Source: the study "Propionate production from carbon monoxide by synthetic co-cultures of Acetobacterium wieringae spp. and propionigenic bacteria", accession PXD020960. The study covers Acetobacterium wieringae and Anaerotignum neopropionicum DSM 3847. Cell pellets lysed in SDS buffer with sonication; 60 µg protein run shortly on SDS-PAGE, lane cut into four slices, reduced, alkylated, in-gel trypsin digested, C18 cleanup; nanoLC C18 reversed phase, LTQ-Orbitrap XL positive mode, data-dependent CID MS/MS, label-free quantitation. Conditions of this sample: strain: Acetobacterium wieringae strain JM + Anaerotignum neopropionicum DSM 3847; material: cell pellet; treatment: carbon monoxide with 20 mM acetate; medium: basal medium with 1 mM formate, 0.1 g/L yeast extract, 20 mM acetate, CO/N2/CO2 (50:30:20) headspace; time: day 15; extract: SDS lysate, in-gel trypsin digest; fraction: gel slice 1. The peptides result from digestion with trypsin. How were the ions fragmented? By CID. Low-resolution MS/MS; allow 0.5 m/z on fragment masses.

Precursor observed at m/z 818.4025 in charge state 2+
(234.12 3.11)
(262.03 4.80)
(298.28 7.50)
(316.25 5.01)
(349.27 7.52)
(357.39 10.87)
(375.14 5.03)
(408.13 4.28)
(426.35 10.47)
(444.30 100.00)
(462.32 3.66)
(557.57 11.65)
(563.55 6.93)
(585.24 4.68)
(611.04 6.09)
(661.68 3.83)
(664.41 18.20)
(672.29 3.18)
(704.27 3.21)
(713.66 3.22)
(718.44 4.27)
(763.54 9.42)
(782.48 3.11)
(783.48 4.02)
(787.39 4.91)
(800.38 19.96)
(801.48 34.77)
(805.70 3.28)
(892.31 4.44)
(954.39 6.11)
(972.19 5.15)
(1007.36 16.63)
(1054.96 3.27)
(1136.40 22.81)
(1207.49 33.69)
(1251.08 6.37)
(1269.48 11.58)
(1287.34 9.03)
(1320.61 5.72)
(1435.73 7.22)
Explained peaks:
262.03	y2+
298.28	b3-H2O+
316.25	b3+
349.27	y3+
444.30	y4-H2O+
462.32	y4+
563.55	y5+
664.41	y6+
718.44	y13++
763.54	y7+
892.31	y8+
954.39	b9-H2O+
1007.36	y9+
1136.40	y10+
1207.49	y11+
1269.48	b12-H2O+
1287.34	b12+
1320.61	y12+
1435.73	y13+
Leading candidate: TVDIAEDEVTTLSDK
How sure: very strong, 99%
PTMs: none | Formula: C68H114N16O30 | Monoisotopic mass: 1634.7887 Da | Precursor error: +1.1 ppm | Explained intensity: 65% | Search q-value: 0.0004 | Protein match: Copper amine oxidase-like N-terminal domain-containing protein (CLNEO_01590, A0A136WHZ4) | Residues: 219-233 | Organism: Anaerotignum neopropionicum | Observed mass: 1634.790 Da